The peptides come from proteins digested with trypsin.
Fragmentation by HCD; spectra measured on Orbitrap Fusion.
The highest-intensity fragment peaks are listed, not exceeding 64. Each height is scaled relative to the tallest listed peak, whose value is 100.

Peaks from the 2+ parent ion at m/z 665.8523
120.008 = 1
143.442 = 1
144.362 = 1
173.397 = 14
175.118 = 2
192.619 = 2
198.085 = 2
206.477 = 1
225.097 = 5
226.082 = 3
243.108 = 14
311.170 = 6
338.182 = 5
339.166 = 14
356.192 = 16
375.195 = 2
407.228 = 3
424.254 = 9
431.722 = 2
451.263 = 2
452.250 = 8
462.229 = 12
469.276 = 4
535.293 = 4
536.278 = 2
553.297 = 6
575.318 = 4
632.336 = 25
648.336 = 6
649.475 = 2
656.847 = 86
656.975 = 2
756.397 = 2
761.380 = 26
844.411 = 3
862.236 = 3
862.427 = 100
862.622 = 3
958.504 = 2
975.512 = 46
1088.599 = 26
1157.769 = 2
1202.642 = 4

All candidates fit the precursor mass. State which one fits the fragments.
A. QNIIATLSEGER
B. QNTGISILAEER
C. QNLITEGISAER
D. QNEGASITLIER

It's C: QNLITEGISAER. Matched ions (b and y): 9 for A, 4 for B, 15 for C and 4 for D.

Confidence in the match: high
Ions assigned:
y8: 862.427
parent-H2O²⁺: 656.847
y9: 975.512
y10: 1088.599
y7: 761.380
y6: 632.336
b3: 356.192
b2: 243.108
b3-NH3: 339.166
y4: 462.229
b4-NH3: 452.250
b5-NH3: 553.297
b3-H2O: 338.182
b2-H2O: 225.097
b4: 469.276
y5: 575.318
y11: 1202.642
b2-NH3: 226.082
y8-H2O: 844.411
b4-H2O: 451.263
y3: 375.195
y8²⁺: 431.722
y10-NH3²⁺: 536.278
b7: 756.397
y1: 175.118